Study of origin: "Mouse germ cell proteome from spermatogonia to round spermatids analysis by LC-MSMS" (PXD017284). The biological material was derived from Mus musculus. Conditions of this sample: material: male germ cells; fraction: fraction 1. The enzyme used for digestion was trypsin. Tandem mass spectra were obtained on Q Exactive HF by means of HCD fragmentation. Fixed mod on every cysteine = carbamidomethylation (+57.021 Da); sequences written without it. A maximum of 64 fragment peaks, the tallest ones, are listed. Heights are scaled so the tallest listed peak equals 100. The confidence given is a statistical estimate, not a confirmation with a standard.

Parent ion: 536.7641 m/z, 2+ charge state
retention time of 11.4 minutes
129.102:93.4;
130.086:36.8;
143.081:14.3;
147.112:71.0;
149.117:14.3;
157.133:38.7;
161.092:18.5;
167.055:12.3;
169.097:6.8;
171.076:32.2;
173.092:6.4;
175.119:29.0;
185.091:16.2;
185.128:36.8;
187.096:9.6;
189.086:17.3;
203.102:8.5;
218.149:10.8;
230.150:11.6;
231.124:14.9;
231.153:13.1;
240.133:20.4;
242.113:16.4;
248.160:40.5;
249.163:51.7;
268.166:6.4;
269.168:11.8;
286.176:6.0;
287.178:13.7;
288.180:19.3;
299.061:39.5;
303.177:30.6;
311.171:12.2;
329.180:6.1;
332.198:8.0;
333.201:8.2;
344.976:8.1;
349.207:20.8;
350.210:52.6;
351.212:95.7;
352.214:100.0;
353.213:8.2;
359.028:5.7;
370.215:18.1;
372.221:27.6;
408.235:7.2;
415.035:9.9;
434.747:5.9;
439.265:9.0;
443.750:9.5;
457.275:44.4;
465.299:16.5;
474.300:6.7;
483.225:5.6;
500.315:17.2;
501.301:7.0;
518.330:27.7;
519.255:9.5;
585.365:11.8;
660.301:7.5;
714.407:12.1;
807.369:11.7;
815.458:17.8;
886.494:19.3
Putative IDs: none found
Observed mass: 1071.514 Da